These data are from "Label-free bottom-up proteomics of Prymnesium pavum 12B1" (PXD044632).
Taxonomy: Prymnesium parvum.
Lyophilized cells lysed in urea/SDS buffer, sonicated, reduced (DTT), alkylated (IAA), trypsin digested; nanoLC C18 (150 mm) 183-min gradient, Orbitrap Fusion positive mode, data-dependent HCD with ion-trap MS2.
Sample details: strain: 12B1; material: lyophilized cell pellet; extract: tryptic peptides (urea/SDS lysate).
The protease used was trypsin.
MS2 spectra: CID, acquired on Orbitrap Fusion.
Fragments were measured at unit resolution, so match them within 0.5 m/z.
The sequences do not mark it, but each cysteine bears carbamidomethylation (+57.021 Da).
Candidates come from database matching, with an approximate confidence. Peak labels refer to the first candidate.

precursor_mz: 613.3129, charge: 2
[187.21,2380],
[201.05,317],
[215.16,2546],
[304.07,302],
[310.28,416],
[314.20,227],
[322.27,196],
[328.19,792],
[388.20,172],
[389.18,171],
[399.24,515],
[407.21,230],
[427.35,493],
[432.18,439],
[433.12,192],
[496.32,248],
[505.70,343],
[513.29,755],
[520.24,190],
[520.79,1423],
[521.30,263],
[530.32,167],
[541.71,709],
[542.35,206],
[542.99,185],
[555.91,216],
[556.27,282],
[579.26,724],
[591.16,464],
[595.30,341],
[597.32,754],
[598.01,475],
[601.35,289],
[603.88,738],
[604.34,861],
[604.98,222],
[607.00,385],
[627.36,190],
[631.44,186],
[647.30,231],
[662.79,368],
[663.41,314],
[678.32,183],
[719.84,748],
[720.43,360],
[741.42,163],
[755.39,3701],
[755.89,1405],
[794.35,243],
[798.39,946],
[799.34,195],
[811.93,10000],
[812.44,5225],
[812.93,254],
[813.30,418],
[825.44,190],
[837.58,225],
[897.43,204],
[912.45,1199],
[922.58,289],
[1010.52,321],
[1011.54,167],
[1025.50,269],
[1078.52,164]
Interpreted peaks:
304.07 → y2 +ER
432.18 → y3 +Q
579.26 → y4 +F
912.45 → y7 +SM[+15.9949]V
1025.50 → y8 +I
513.29 → y8^2+
201.05 → b2 +SL
314.20 → b3 +I
647.30 → b6 +SM[+15.9949]V
794.35 → b7 +F
922.58 → b8 +Q
604.34 → parent-H2O^2+
Candidates:
* SLISM[+15.9949]VFQER, 90%
PTMs: oxidation on M5
Formula: C53H88N14O17S
Matched intensity: 12%
Bonds covered: 5 of 9
Organism: Prymnesium parvum
Precursor neutral mass: 1224.611 Da
Order not fixed by the main ion series: S1-L2, S4-V6, E9-R10